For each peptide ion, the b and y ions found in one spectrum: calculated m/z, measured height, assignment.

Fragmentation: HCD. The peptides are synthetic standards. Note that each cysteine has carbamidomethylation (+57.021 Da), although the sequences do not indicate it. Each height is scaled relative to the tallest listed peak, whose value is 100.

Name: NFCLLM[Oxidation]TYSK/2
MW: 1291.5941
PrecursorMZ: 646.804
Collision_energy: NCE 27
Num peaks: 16
147.113 5 y1
234.145 10 y2
262.119 34 b2
397.208 7 y3
422.149 35 b3
498.256 16 y4
516.249 19 y8(2+)
535.233 6 b4
589.783 17 y9(2+)
645.291 27 y5
648.317 3 b5
758.375 53 y6
795.353 1 b6
871.459 53 y7
1031.490 100 y8
1178.558 2 y9

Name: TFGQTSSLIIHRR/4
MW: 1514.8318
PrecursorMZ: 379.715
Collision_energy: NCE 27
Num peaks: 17
175.119 12 y1
234.643 3 y3(2+)
249.123 15 b2
291.185 11 y4(2+)
306.145 5 b3
331.220 2 y2
347.727 32 y5(2+)
404.269 33 y6(2+)
434.203 4 b4
447.785 100 y7(2+)
468.279 4 y3
491.301 38 y8(2+)
535.251 3 b5
541.825 11 y9(2+)
581.363 3 y4
634.365 1 y11(2+)
694.447 1 y5

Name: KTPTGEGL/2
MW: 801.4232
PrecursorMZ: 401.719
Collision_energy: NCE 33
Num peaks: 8
132.102 100 y1
189.123 83 y2
230.150 15 b2
375.187 5 y4
485.272 11 b5
573.288 14 y6
614.314 10 b6
671.336 16 b7